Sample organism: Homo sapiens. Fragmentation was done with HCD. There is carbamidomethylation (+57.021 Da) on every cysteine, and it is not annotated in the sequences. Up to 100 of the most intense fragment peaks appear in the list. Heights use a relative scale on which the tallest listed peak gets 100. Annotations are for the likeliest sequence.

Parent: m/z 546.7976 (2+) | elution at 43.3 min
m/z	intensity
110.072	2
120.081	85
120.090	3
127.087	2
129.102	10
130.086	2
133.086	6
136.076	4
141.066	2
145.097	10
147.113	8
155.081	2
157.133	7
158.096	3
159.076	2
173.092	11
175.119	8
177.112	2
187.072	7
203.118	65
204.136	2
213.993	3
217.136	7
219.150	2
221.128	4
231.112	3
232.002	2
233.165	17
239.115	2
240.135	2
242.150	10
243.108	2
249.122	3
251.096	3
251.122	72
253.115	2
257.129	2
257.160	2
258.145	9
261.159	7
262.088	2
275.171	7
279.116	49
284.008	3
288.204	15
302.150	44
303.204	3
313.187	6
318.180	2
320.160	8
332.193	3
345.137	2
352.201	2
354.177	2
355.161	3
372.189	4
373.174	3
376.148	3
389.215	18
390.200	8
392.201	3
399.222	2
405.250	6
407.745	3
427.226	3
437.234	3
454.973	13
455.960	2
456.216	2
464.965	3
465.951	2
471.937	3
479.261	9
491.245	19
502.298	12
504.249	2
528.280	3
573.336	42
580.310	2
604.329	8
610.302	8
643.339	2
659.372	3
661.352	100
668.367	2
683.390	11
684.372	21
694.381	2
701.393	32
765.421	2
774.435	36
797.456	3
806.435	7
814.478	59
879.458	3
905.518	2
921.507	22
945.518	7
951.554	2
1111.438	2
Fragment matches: y1 +K at 147.113, y2 +Q at 275.171, y3 +N at 389.215, y4 +L at 502.298, y5 +A at 573.336, y6 +Q at 701.393, y7 +I at 814.478, y7++ at 407.745, y8 +M at 945.518, b2 +FM at 279.116, b3 +I at 392.201, y1-H2O at 129.102, y1-NH3 at 130.086, y2-H2O at 257.160, y2-NH3 at 258.145, y3-NH3 at 372.189, y6-NH3 at 684.372, y7-NH3 at 797.456, a2 at 251.122, internal IQ at 242.150, internal NQ at 243.108, internal IQA at 313.187, immonium F at 120.081
Peptide: FMIQALNQK
Match confidence: confident, 99%
Elemental formula: C49H81N13O13S
Monoisotopic mass: 1091.5798 Da
Bonds covered: 8 of 8
Species: Homo sapiens
Neutral mass: 1091.581 Da